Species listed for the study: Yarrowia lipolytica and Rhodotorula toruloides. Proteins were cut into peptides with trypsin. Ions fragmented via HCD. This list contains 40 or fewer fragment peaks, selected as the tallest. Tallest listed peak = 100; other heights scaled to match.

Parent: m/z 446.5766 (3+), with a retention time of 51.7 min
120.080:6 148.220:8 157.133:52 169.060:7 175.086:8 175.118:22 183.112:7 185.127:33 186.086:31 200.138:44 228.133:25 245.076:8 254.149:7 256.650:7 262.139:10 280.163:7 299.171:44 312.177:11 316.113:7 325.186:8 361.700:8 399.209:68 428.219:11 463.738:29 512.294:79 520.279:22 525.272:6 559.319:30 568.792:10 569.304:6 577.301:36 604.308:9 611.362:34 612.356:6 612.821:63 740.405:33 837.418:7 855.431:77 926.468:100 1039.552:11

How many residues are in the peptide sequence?
Number of residues: 12.

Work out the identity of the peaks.
y1 175.118, y2 312.177, y3 399.209, y4 512.294, y4^2+ 256.650, y5 611.362, y6 740.405, y7 855.431, y7^2+ 428.219, y8 926.468, y8^2+ 463.738, y9 1039.552, y9^2+ 520.279, y10^2+ 577.301, y11^2+ 612.821, b2 185.127, b3 299.171, y6-18^2+ 361.700, y7-18 837.418, y10-17^2+ 568.792, y11-17^2+ 604.308, a2 157.133, internal AN 186.086, internal NL-28 200.138, internal NL 228.133, internal DE 245.076, internal ADE 316.113

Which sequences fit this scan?
IANLADEVISHR
Confidence: 99%